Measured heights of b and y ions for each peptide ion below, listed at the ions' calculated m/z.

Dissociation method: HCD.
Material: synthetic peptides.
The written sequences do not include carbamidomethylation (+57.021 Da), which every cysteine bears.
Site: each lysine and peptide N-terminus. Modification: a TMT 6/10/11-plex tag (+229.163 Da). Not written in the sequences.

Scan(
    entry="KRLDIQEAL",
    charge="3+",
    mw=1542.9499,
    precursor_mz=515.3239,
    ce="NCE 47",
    masses=np.array([486.324, 132.102, 606.895, 542.866, 203.139, 372.268, 428.810, 671.416, 587.428, 971.640, 1212.783]),
    heights=np.array([100, 30, 20, 16, 8, 7, 5, 5, 2, 2, 1]),
    assignment=["b4^2", "y1", "b6^2", "b5^2", "y2", "b2^2", "b3^2", "b7^2", "b1", "b4", "b6"]
)

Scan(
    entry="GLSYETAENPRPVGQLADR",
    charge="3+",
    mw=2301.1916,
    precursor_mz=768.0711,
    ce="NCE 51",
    masses=np.array([175.119, 487.308, 287.192, 400.276, 779.414, 650.371, 855.468, 659.347, 880.461, 361.183, 290.146, 474.267, 758.416, 951.498]),
    heights=np.array([100, 58, 52, 35, 34, 29, 19, 11, 11, 8, 7, 7, 7, 3]),
    assignment=["y1", "b3", "b1", "b2", "b5", "b4", "y8", "y6", "b6", "y3", "y2", "y4", "y7", "b7"]
)

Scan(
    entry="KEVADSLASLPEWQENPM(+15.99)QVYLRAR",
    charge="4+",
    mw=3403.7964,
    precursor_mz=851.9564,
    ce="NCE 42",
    masses=np.array([501.305, 544.821, 636.882, 601.363, 680.398, 358.739, 175.119, 1001.603, 408.273, 443.792, 246.156, 1088.635, 736.940, 294.218, 716.471, 1272.756, 678.405, 777.473, 815.539, 849.988, 905.532, 1201.719, 515.341, 575.313, 1359.788, 389.240, 453.269, 1071.578]),
    heights=np.array([100, 69, 53, 44, 42, 36, 28, 13, 12, 11, 9, 9, 7, 6, 6, 6, 4, 4, 4, 4, 4, 4, 3, 3, 3, 2, 2, 2]),
    assignment=["b5^2", "b6^2", "b8^2", "b7^2", "b9^2", "b2^2", "y1", "b5", "b3^2", "b4^2", "y2", "b6", "b10^2", "b1^2", "b2", "b8", "y5", "y6", "b3", "b12^2", "y7", "b7", "y4", "y9^2", "b9", "y6^2", "y7^2", "b15^2"]
)

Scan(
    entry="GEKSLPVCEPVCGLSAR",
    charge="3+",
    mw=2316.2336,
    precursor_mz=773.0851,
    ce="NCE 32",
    masses=np.array([487.308, 729.905, 859.445, 585.368, 430.766, 665.384, 1344.640, 535.834, 1148.519, 430.226, 672.824, 663.324, 973.608, 175.119, 827.966, 988.488, 503.294, 778.431, 762.393, 387.250, 333.188, 416.234, 936.492, 246.156, 907.981, 1072.068, 1169.729, 1247.587, 574.763, 951.511, 993.034, 1036.550, 1458.803]),
    heights=np.array([100, 50, 38, 36, 21, 20, 15, 12, 12, 11, 11, 10, 10, 8, 8, 8, 6, 6, 5, 4, 3, 3, 3, 2, 2, 2, 2, 2, 1, 1, 1, 1, 1]),
    assignment=["b5^2", "b9^2", "y8", "b7^2", "b4^2", "b8^2", "y12", "b6^2", "y10", "y8^2", "y12^2", "y6", "b5", "y1", "b11^2", "y9", "y5", "b10^2", "y7", "b3^2", "y3", "b2", "b13^2", "y2", "b12^2", "b16^2", "b7", "y11", "y10^2", "y15^2", "b14^2", "b15^2", "b9"]
)

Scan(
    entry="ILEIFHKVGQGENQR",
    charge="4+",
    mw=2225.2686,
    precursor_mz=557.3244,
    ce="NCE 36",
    masses=np.array([585.381, 622.849, 698.465, 691.379, 845.533, 788.365, 447.288, 887.433, 603.284, 764.913, 461.255, 491.800, 456.338, 480.311, 731.343, 343.254, 417.220, 499.318, 175.119, 542.004, 510.278, 547.972, 604.026, 821.455, 546.263, 561.012, 628.681, 642.040, 942.518, 303.178, 684.726, 885.976, 719.963, 982.592]),
    heights=np.array([100, 90, 77, 73, 70, 65, 49, 46, 28, 27, 24, 22, 19, 17, 15, 13, 12, 12, 10, 9, 8, 5, 5, 5, 4, 4, 4, 4, 4, 3, 3, 3, 2, 2]),
    assignment=["b3", "y9^2", "b4", "y10^2", "b5", "y7", "b7^3", "y8", "y5", "y11^2", "y10^3", "b6^2", "b2", "b8^3", "y6", "b1", "y3", "b9^3", "y1", "b10^3", "y11^3", "y12^3", "b12^3", "y12^2", "y4", "b11^3", "y14^3", "b13^3", "y14^2", "y2", "b14^3", "y13^2", "b8^2", "b6"]
)